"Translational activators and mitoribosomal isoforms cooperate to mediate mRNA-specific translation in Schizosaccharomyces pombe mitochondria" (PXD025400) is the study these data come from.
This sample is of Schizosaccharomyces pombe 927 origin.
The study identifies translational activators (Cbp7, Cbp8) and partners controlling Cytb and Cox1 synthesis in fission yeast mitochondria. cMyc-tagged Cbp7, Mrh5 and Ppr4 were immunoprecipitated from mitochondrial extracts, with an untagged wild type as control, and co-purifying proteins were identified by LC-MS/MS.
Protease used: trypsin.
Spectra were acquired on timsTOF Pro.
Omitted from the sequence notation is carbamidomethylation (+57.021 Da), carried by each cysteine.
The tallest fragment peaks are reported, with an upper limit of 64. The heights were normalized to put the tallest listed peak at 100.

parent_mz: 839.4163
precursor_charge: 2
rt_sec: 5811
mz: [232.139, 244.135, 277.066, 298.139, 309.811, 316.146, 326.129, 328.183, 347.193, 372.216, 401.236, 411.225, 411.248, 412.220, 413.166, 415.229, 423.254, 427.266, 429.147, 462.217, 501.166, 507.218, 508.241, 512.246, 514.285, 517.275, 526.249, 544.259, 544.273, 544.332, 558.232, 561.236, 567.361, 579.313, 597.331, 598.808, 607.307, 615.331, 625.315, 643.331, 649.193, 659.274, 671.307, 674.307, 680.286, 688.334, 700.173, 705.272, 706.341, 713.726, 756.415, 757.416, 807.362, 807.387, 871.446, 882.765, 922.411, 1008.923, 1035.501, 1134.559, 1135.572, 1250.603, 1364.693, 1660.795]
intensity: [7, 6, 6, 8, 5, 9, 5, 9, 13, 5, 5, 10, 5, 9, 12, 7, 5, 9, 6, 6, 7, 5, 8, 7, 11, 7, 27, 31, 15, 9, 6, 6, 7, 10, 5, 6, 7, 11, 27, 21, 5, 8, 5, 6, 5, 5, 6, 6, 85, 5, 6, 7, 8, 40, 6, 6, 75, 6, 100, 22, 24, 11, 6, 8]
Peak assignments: 1035.50: y9; 706.34: y6; 922.41: y8; 807.39: y7; 544.26: b5; 526.25: b5-H2O; 625.32: b6-H2O; 1135.57: y10+i; 1134.56: y10; 643.33: b6; 347.19: y3; 615.33: a6; 411.23: b4-H2O; 316.15: b3; 298.14: b3-H2O; 756.42: b7; 462.22: y4; 871.45: b8; 688.33: y6-H2O
ID: ESVLDVLDTPFDEAK [99%]
Modifications: none; Molecular formula: C74H116N16O28; Calculated mass: 1676.8145 Da; Share of listed intensity explained: 62%; Bonds covered: 8 of 14; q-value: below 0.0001; From protein: SWI/SNF and RSC complexes subunit arp42 (arp42, Q09849); Position in protein: 252-266; Species: Schizosaccharomyces pombe; Precursor neutral mass: 1676.818 Da; Order not fixed by the main ion series: E1-V3, L4-D5, P10-F11, E13-K15